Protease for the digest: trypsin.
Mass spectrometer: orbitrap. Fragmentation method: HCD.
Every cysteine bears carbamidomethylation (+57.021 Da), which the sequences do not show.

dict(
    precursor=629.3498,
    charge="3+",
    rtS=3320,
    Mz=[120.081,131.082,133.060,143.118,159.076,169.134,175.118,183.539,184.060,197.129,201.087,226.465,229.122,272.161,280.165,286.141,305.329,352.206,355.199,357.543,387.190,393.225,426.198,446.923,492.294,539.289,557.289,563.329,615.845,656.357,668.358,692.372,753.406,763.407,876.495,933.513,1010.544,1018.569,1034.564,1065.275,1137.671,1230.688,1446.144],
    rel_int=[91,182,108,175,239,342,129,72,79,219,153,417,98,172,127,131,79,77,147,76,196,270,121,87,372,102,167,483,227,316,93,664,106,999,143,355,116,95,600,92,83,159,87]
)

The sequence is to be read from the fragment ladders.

A neutral mass of 1885.028 Da follows from the precursor at m/z 629.3498 with charge 3+.

With water plus a proton (19.018) as the starting point, the y ladder from the C-terminus reads:
y1 175.118: +156.100 = R
y3 393.225: +218.107 = possibly A + F
y4 492.294: +99.069 = V
y5 563.329: +71.035 = A
y6 692.372: +129.043 = E
y7 763.407: +71.035 = A
y8 876.495: +113.088 = L/I
y9 933.513: +57.018 = G
y10 1034.564: +101.051 = T
y12 1230.688: +196.124 = possibly P + V
The whole peptide (MH+) lies 655.35 above the last y ion, matching an unresolved gap

b ions in order from the N-terminus, measured from a proton (1.007):
b2 159.076: +158.069 = possibly A + S, or G + T
b3 272.161: +113.085 = L/I
b4 387.190: +115.029 = D
b6 557.289: +170.099 = possibly A + V, or G + L/I
b7 656.357: +99.068 = V
b8 753.406: +97.049 = P
b ion 1010.544: +257.138 = possibly E + K, or R + T

Given the precursor mass, the b ion at 753.406 and the y ion at 1034.564 break bonds that are 99.07 apart: V

Partial sequence: [158.069]LD[170.099]VPVTGLAEAV[218.107]R. L stands for leucine or isoleucine, which have the same mass.

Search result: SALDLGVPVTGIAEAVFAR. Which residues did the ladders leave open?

SA accounts for the 158.069 gap (calc. 158.069).
LG accounts for the 170.099 gap (calc. 170.106).
FA accounts for the 218.107 gap (calc. 218.106).
Its calculated mass is 1885.031 Da, and the precursor gives 1885.028.

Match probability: 0.99
Ions assigned:
imm(F)	120.081
a2	131.082
b2	159.076
int. VP-CO	169.134
y1	175.118
int. VP	197.129
int. AE	201.087
b3	272.161
int. DLG	286.141
int. PVTG	355.199
b4	387.190
y3	393.225
y4	492.294
b6-H2O	539.289
b6	557.289
y5	563.329
y12^2+	615.845
b7	656.357
y6	692.372
b8	753.406
y7	763.407
y8	876.495
y9	933.513
b11	1010.544
y10	1034.564
y12	1230.688